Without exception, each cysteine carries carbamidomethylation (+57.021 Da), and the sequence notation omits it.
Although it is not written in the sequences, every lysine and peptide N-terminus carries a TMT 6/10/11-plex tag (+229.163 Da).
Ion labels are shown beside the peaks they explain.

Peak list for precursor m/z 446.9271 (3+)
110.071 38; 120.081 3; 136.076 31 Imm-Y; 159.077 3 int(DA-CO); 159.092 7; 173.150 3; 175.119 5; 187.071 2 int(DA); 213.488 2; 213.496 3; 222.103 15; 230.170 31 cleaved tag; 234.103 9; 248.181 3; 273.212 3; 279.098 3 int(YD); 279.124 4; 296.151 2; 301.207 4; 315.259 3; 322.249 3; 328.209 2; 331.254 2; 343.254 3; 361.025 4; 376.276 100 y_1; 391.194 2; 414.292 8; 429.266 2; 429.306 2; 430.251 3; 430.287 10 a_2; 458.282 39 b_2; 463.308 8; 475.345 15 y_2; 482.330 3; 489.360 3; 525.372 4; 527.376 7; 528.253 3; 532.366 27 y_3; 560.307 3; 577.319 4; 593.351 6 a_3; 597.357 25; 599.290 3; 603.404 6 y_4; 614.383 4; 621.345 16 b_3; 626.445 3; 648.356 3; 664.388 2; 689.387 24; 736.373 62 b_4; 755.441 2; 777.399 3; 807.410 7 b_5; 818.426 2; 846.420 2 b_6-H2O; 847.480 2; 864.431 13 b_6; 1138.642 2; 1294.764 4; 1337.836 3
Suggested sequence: DLYDAGVK
Estimated confidence: almost certain
Other candidates: none close
Monoisotopic mass: 1337.7597 Da; Explained intensity: 59%; Bonds covered: 6 of 7; Residues the ladder does not order: D1-L2

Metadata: Sample from Homo sapiens. Sample conditions: material: esophageal biopsy; multiplexed: Barrett's esophagus, paired adjacent normal and non-Barrett's control biopsies. Digestion was done with trypsin. The instrument was Q Exactive HF-X. Fragment peaks have been charge-reduced to 1+ wherever their charge could be determined.